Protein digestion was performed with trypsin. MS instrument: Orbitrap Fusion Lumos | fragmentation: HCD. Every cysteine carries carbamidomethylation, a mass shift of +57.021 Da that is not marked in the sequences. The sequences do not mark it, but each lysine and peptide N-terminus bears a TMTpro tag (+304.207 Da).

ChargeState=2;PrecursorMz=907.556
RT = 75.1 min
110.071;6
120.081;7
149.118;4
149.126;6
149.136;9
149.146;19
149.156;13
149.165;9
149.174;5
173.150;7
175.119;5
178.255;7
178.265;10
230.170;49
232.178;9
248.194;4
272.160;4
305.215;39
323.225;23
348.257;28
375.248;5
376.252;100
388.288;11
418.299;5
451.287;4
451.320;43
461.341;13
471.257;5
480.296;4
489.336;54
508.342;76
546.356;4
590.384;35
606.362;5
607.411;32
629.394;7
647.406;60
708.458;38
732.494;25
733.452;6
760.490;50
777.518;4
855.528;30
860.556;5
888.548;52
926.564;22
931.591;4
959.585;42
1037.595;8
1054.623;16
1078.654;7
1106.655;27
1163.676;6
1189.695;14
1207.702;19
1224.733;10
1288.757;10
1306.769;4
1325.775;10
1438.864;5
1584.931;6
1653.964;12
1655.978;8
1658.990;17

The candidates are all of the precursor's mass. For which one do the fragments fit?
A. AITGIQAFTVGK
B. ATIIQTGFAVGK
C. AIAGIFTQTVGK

A fits best.

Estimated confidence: 99%
Annotation: Imm-F at 120.08, int ITG at 272.16, whole tag at 305.22, a1 at 348.26, b1 at 376.25, y1 at 451.32, a2 at 461.34, b2 at 489.34, y2 at 508.34, b3 at 590.38, y3 at 607.41, b4-H2O at 629.39, b4 at 647.41, y4 at 708.46, a5 at 732.49, b5 at 760.49, y5 at 855.53, a6 at 860.56, b6 at 888.55, y6 at 926.56, a7 at 931.59, b7 at 959.59, y7-NH3 at 1037.60, y7 at 1054.62, a8 at 1078.65, b8 at 1106.66, b9-H2O at 1189.70, b9 at 1207.70, y9 at 1224.73, b10-H2O at 1288.76, b10 at 1306.77, y10 at 1325.78, y11 at 1438.86